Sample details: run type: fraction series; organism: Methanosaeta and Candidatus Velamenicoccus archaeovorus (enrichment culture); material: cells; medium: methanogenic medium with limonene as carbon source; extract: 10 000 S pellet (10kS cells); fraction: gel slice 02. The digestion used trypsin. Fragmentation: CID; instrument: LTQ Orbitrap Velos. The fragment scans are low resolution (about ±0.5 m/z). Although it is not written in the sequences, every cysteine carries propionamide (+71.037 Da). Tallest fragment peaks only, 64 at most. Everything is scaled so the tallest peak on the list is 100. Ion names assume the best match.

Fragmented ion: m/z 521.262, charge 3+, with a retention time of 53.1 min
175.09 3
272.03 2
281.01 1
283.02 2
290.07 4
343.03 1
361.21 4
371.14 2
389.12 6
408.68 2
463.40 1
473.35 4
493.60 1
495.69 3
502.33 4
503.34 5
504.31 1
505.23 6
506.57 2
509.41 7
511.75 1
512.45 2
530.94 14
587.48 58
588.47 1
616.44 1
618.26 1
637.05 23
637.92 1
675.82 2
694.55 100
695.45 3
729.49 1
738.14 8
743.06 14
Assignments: y_7(2+) at 408.68, y_8(2+) +E at 473.35, y_9(2+) +D at 530.94, y_10(2+) +I at 587.48, y_11(2+) +V at 637.05, y_13(2+) +SD at 738.14, b_3 +SSD at 290.07, b_4 +V at 389.12, b_5 +I at 502.33, b_3-18 at 272.03, y_12(2+) or b_13(2+) at 694.55
Interpretation: SSDVIDEAEEAIKR
ID confidence: confident, 99%
Formula: C64H108N18O27; Explained intensity: 77%; Backbone bonds with an ion: 6 of 13